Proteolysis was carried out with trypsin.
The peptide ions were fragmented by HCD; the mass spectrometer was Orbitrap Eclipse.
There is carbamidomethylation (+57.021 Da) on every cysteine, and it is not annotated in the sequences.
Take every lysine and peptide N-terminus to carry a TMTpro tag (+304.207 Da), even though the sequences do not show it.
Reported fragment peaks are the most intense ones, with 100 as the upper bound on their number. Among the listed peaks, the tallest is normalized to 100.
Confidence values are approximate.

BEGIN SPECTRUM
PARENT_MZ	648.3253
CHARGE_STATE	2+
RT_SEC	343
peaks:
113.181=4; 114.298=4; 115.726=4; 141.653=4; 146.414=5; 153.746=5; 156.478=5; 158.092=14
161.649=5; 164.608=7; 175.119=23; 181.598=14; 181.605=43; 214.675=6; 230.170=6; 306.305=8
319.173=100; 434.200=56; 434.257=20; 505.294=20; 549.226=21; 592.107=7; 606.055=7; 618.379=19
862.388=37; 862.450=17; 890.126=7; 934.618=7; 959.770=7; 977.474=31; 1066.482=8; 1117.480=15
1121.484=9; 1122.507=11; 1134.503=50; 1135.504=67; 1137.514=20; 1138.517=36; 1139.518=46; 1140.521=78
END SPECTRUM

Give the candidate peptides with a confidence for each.
EAIEDDSGR
Reliability: confident
Also possible: n/a

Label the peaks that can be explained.
y3 at 319.173, y4 at 434.200, y8 at 862.388, b6 at 977.474, y1 at 175.119, y5 at 549.226, b2 at 505.294, b1 at 434.257, b3 at 618.379, b5 at 862.450, y1-NH3 at 158.092